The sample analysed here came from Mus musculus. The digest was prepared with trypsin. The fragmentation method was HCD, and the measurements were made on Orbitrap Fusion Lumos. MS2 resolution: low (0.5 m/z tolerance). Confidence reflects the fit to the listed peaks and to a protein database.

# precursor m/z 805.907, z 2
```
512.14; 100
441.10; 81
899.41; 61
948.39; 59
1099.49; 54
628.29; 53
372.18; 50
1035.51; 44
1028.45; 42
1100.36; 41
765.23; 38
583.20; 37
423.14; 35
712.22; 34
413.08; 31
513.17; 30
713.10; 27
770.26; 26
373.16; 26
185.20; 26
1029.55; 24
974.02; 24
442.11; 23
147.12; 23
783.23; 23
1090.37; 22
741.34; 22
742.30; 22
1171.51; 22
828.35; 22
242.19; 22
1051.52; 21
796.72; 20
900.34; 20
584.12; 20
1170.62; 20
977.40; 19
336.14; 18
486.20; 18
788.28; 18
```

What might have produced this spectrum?
[-17.0265]-QESLAAEASIAANPQK
P(correct): 99%
Not ruled out: none

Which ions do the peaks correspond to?
b_5 512.14 | b_4 441.10 | y_9 899.41 | y_11 1099.49 | y_6 628.29 | y_3 372.18 | y_10 1028.45 | y_11 M+1 1100.36 | b_8-H2O 765.23 | b_6 583.20 | b_4-H2O 423.14 | b_7 712.22 | a_4 413.08 | b_5 M+1 513.17 | y_10 M+1 1029.55 | b_4 M+1 442.11 | y_1 147.12 | b_8 783.23 | y_7 741.34 | y_8 828.35 | precursor-H2O 2+ 796.72 | y_9 M+1 900.34 | y_12 1170.62 | y_4 486.20

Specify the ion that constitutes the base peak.
m/z 512.14: b_5, the first 5 residues (QESLA), charge 1+.

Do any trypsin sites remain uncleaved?
Missed cleavages: none.